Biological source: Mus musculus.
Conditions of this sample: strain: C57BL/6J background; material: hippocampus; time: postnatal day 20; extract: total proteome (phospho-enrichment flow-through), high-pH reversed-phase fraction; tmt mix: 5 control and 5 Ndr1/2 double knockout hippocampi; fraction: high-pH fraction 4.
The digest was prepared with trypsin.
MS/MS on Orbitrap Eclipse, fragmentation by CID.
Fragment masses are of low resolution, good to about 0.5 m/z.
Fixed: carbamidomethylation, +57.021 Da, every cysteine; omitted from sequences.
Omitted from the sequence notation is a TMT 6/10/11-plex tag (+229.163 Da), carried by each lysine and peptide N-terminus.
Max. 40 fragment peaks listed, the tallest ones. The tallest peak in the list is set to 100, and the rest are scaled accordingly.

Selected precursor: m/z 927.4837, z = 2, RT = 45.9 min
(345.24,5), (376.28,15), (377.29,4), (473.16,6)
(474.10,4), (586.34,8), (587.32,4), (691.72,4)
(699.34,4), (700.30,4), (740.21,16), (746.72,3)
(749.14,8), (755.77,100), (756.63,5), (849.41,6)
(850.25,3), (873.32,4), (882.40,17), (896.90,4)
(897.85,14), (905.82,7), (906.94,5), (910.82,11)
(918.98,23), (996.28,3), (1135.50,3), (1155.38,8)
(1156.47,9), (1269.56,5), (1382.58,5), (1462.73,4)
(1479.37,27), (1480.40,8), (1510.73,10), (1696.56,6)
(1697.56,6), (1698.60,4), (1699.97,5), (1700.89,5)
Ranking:
  DGALICTSCRDK - 90%
Modified residues: only the fixed ones | Monoisotopic mass: 1852.9541 Da | Intensity explained: 42% | Cleavages seen: 4 of 11 | Organism: Mus musculus | Measured neutral mass: 1852.953 Da | Order not fixed by the main ion series: G2-L4, C6-D11
Assigned peaks: b(1)+ (345.24); y(1)+ (376.28); y(1)+ isotope (377.29); b(4)+ (586.34); b(4)+ isotope (587.32); b(5)+ (699.34); b(11)++ (740.21); y(11)++ (755.77); y(7)+ (1155.38)